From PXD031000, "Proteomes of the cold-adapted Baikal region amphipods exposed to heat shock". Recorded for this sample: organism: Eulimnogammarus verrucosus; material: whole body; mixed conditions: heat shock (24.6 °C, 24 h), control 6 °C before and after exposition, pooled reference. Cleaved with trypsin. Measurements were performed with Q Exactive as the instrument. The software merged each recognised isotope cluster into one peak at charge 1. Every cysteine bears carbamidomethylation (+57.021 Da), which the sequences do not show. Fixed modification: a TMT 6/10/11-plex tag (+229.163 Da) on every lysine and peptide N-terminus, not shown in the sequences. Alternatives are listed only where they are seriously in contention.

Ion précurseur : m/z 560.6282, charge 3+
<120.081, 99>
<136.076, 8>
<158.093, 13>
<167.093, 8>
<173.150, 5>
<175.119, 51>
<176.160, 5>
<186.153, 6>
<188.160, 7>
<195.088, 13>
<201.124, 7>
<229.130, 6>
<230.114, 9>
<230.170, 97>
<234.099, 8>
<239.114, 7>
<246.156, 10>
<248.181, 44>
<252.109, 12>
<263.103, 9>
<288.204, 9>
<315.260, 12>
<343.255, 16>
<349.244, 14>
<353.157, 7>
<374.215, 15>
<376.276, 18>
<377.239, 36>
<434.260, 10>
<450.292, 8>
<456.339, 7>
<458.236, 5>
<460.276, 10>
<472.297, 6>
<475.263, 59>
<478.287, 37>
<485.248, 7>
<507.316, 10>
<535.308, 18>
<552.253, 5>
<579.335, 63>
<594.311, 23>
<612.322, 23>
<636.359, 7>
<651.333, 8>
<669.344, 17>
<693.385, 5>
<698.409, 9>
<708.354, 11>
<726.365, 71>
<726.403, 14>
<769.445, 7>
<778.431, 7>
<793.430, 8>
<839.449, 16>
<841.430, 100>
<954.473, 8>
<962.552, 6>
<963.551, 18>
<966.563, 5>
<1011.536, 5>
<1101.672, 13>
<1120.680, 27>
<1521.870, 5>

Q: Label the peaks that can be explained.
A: 175.119 = y_1 +R, 246.156 = y_2 +A, 374.215 = y_3 +Q, 475.263 = y_4 +T, 612.322 = y_5 +H, 669.344 = y_6 +G, 726.365 = y_7 +G, 839.449 = y_8 +L, 954.473 = y_9 +D, 377.239 = b_1 +F, 478.287 = b_2 +T, 579.335 = b_3 +T, 726.403 = b_4 +F, 841.430 = b_5 +D, 1011.536 = b_7 +LG, 158.093 = y_1-NH3, 229.130 = y_2-NH3, 458.236 = y_4-NH3, 594.311 = y_5-H2O, 651.333 = y_6-H2O, 708.354 = y_7-H2O, 460.276 = b_2-H2O, 349.244 = a_1, 450.292 = a_2, 698.409 = a_4, 167.093 = int(GH-CO), 195.088 = int(GH), 230.114 = int(TQ), 239.114 = int(HT), 252.109 = int(GGH), 263.103 = int(FD), 353.157 = int(GGHT), 120.081 = imm(F), 230.170 = cleaved tag

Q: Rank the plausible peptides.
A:
1. FTTFDLGGHTQAR (almost certain)

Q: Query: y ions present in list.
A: y1, y2, y3, y4, y5, y6, y7, y8 and y9.

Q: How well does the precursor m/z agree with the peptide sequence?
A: The error is -0.1 ppm relative to the theoretical m/z of 560.6283.

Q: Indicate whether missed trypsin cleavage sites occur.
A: No site was missed.

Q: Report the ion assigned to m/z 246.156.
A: It is y_2 at m/z 246.156: the last 2 residues (AR), charge 1+.